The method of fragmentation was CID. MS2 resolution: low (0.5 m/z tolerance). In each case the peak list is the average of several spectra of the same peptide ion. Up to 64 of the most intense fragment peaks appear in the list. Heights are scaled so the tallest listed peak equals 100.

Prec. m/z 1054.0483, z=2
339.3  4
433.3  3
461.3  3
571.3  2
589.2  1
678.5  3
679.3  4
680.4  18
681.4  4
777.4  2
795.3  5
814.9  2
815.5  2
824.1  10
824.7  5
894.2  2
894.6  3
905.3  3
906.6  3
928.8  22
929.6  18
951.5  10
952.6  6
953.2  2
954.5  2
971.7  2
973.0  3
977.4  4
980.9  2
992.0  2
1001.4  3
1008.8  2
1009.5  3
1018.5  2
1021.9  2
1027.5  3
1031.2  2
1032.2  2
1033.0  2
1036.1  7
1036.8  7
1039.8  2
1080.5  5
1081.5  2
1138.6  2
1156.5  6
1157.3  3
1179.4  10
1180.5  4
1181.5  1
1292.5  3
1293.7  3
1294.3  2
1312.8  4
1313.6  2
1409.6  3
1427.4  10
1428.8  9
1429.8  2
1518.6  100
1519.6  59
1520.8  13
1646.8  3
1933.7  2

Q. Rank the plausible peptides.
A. YSPLKPEIVEGVDFC(cam)VVR 0.99

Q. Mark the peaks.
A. 680.4 y5, 795.3 y6, 894.6 y7, 951.5 y8, 1080.5 y9, 1179.4 y10, 1292.5 y11, 1518.6 y13, 1646.8 y14, 824.1 y14++, 928.8 y16++, 461.3 b4, 815.5 b7, 1027.5 b9, 1156.5 b10, 1312.8 b12, 1427.4 b13, 777.4 y6-H2O, 571.3 b5-H2O, 1009.5 b9-H2O, 1138.6 b10-H2O, 1409.6 b13-H2O, 433.3 a4, 681.4 y5 isotope, 952.6 y8 isotope, 1081.5 y9 isotope, 1157.3 b10 isotope, 1180.5 y10 isotope, 1293.7 y11 isotope, 1519.6 y13 isotope

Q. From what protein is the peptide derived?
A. 3-isopropylmalate dehydrogenase (leu1, P18869), residues 118 to 135.

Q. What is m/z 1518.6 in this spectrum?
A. It is y13 at m/z 1518.6: the last 13 residues (PEIVEGVDFCVVR), charge 1+.

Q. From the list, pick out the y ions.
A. y5, y6, y7, y8, y9, y10, y11, y13, y14 and y16.